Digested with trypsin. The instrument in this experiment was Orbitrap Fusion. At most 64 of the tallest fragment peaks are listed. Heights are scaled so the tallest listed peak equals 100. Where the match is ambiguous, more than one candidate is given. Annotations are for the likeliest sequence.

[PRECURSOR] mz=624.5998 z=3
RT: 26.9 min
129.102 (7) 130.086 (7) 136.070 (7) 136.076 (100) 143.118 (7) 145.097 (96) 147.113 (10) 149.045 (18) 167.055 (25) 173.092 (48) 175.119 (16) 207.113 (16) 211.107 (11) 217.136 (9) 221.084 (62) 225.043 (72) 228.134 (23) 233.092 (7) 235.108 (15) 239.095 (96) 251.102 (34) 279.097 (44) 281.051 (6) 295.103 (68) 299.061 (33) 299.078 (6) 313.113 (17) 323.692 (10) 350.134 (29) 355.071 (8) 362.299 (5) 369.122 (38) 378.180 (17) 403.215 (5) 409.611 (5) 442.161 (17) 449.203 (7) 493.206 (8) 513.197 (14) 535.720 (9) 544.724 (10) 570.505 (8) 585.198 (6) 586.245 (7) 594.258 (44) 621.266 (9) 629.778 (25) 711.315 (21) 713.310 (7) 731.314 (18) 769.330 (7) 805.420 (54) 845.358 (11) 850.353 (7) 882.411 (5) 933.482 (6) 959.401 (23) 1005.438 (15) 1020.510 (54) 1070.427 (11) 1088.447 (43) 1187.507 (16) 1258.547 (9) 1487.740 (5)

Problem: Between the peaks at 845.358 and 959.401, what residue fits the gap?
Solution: A gap of 114.043 fits asparagine (N), residue mass 114.043.

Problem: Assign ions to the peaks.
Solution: y1-18 129.102, y1-17 130.086, Y immonium 136.076, a2 145.097, y1 147.113, b2 173.092, internal AYD 350.134, y3 378.180, internal YDY 442.161, internal DYAV 449.203, y4 493.206, internal AYDY 513.197, y9-18^2 535.720, y9^2 544.724, y5 594.258, y11-17^2 621.266, y11^2 629.778, y12^2 711.315, y6-18 713.310, y6 731.314, y7 845.358, y14^2 850.353, y8 959.401, y9-18 1070.427, y9 1088.447, y10 1187.507, y11 1258.547

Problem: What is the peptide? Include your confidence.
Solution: TAYDYAVENNHTDC[Carbamidomethyl]AK (confident)

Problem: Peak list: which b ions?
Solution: b2.

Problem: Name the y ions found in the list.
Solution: y1, y3, y4, y5, y6, y7, y8, y9, y10, y11, y12 and y14.

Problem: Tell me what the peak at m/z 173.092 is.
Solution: m/z 173.092 is labelled b2, which refers to the first 2 residues (TA), charge 1+.